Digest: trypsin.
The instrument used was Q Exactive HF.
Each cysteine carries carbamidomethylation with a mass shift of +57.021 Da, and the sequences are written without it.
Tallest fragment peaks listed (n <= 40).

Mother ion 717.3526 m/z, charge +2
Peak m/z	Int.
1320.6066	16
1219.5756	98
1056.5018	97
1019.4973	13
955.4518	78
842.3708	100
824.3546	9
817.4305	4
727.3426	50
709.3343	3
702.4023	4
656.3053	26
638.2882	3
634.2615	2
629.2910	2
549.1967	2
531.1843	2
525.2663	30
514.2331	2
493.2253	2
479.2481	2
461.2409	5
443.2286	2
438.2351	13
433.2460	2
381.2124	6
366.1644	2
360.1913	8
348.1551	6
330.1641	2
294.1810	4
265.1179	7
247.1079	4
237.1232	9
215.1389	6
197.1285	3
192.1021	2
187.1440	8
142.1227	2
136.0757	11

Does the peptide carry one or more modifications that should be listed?
No modification to report.

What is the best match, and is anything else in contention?
LTYTLDAMSGSFK (prob. 99%)

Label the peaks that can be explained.
y(2) 294.1810
y(3) 381.2124
y(4) 438.2351
y(5) 525.2663
y(6) 656.3053
y(7) 727.3426
y(8) 842.3708
y(9) 955.4518
y(10) 1056.5018
y(11) 1219.5756
y(12) 1320.6066
b(2) 215.1389
b(4) 479.2481
y(7)-H2O 709.3343
y(8)-H2O 824.3546
b(2)-H2O 197.1285
b(3)-H2O 360.1913
b(4)-H2O 461.2409
a(2) 187.1440
internal TY-CO 237.1232
internal TY-H2O 247.1079
internal TY 265.1179
internal TLD 330.1641
internal TYT-H2O 348.1551
internal TYT 366.1644
internal YTLD 493.2253
immonium Y 136.0757

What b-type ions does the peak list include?
b2 and b4.

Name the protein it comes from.
Oxygen-evolving enhancer protein 1, chloroplastic (PSBO, P12853), residues 128 to 140; the same sequence is also encoded elsewhere (other genes: 1).

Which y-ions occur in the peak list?
y2, y3, y4, y5, y6, y7, y8, y9, y10, y11 and y12.

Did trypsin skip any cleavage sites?
Zero missed sites.